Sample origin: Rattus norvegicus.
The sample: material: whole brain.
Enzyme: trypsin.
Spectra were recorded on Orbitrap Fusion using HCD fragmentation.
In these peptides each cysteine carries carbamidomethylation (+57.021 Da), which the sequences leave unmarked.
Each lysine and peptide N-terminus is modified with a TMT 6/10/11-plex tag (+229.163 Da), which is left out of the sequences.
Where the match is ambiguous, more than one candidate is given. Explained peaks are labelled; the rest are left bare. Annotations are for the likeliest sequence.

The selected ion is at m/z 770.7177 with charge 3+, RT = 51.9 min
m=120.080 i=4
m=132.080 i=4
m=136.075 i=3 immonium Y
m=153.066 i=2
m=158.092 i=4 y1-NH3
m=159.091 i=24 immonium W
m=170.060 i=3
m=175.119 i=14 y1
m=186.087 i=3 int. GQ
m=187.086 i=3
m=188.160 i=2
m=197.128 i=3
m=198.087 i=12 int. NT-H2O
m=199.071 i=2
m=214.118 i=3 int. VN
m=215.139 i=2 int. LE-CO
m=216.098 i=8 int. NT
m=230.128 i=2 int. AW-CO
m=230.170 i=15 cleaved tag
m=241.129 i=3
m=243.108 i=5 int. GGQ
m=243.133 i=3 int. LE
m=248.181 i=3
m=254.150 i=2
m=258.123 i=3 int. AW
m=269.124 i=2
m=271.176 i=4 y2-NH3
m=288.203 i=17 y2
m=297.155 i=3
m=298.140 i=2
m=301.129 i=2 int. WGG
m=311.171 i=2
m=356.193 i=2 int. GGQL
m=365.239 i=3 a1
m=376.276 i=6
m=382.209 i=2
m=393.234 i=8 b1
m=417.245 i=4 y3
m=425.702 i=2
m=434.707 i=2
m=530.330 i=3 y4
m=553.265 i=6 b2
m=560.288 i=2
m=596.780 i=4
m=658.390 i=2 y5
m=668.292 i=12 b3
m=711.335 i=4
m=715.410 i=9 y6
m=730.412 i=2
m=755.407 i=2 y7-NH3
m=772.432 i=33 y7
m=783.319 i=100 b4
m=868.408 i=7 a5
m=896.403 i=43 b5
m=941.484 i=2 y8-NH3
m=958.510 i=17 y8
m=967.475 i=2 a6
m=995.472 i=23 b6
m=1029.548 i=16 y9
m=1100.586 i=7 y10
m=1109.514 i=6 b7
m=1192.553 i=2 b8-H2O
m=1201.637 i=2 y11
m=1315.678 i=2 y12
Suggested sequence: YCDDIVNTAAWGGQLELR (0.99)
PTMs: only the fixed ones
Molecular formula: C98[13C]4H157N26[15N]O32S
Monoisotopic mass: 2309.1313 Da
Mass error: -0.0 ppm
Residues whose order the peaks leave open: none